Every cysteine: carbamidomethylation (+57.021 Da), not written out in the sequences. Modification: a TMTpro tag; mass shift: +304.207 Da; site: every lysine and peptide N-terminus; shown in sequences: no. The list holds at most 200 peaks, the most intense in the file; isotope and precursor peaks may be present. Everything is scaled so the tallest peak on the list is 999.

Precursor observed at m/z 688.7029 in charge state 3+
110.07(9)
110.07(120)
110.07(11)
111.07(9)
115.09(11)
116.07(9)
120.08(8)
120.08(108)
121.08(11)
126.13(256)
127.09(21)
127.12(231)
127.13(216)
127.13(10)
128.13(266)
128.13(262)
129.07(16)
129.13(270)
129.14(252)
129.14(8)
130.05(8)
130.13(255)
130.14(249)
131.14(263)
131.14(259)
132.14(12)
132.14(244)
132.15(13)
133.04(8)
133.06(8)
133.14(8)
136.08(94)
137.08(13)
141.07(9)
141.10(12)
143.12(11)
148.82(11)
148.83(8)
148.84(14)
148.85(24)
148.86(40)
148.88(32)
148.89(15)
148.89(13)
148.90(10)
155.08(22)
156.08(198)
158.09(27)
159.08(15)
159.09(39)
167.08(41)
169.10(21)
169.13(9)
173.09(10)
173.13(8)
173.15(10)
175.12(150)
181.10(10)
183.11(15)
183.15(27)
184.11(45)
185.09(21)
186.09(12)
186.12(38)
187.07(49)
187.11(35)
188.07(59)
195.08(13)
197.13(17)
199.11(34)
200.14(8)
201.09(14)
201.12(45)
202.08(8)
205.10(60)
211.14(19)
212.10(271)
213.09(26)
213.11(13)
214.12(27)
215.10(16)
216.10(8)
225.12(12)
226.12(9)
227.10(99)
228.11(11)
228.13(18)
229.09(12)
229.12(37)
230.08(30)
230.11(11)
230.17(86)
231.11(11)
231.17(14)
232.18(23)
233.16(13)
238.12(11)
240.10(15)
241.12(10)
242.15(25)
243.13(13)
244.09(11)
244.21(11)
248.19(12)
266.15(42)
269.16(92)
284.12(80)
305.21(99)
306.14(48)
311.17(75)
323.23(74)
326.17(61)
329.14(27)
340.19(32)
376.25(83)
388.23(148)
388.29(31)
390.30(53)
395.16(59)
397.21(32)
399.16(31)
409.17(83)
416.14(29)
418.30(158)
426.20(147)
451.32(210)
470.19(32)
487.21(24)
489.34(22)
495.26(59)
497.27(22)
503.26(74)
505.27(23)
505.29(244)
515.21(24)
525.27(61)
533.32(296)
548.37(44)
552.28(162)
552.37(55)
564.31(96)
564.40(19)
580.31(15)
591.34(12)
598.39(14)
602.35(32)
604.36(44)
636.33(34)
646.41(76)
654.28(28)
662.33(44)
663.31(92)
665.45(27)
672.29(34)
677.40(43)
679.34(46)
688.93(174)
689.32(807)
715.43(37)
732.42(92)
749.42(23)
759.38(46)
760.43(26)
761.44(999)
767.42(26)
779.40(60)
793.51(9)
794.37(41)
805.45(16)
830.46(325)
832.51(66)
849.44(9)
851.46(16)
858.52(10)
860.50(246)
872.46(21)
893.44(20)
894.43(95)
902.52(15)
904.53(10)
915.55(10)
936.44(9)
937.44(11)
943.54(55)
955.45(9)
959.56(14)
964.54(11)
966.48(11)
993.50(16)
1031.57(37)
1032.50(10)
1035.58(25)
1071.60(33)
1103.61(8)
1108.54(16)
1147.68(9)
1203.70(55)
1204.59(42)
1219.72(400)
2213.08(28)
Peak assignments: y(1) +H 156.08; y(2) +L 269.16; y(4) +PE 495.26; y(5) +G 552.28; y(7) +VQ 779.40; y(8) +D 894.43; y(9) +V 993.50; y(11) +PN 1204.59; b(1) +L 418.30; b(2) +D 533.32; b(3) +I 646.41; b(4) +D 761.44; b(5) +V 860.50; b(7) +PN 1071.60; y(6)-H2O 662.33; y(6)-NH3 663.31; a(1) 390.30; a(5) 832.51; internal GPE 284.12; internal VPN 311.17; internal NVD 329.14; internal PEL 340.19; internal GPEL 397.21; internal DVPN 426.20; internal PNVDV 525.27; imm H 110.07; intact tag 305.21; reporter 126.13; reporter 127.12; reporter 127.13; reporter 127.13; reporter 128.13; reporter 128.13; reporter 129.13; reporter 129.14; reporter 129.14; reporter 130.13; reporter 130.14; reporter 131.14; reporter 131.14; reporter 132.14; reporter 132.14; reporter 132.15; reporter 133.14; imm H M+1 111.07
Peptide matches:
1) LDIDVPNVDVQGPELH, 99%
PTMs: only the fixed ones
Chemical formula: C85[13C]7H147N21[15N]2O30
Monoisotopic mass: 2063.0860 Da
Mass error: +0.4 ppm
Bonds covered: 12 of 15
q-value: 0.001
From protein: AHNAK nucleoprotein (Ahnak, E9Q616)
Position in protein: 858-873
Organism: Mus musculus
Specificity: one end was not made by the enzyme

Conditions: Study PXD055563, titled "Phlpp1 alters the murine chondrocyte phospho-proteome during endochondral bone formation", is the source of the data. Species sampled: Mus musculus. Conditions of this sample: material: chondrocytes; extract: total protein (unenriched); fraction: 07. The digesting enzyme was trypsin. Acquisition was done on Orbitrap Fusion Lumos.